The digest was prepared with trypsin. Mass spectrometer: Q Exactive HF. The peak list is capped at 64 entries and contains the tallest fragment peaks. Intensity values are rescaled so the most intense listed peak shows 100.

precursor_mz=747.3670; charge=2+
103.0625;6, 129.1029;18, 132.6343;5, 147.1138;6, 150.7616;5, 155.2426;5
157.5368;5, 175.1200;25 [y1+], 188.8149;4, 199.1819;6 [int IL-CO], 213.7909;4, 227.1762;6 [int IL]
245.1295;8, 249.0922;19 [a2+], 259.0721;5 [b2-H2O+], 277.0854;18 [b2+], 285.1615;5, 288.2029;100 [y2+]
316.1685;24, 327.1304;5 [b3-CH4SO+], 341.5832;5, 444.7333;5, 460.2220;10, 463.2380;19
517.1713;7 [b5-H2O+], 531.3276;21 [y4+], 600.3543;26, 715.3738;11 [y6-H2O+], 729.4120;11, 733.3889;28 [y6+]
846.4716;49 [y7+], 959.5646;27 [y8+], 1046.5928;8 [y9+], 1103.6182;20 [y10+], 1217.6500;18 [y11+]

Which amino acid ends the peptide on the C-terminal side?
The residue is arginine (R).

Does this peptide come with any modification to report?
Yes. Mods: oxidation on M1.

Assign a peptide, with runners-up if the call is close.
1. M(+15.99)ENGSILSDKDLR - 0.99

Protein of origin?
Cytochrome P450 4A11 (CYP4A11, Q02928), residues 300 to 312 (other genes whose proteins hold it: 1).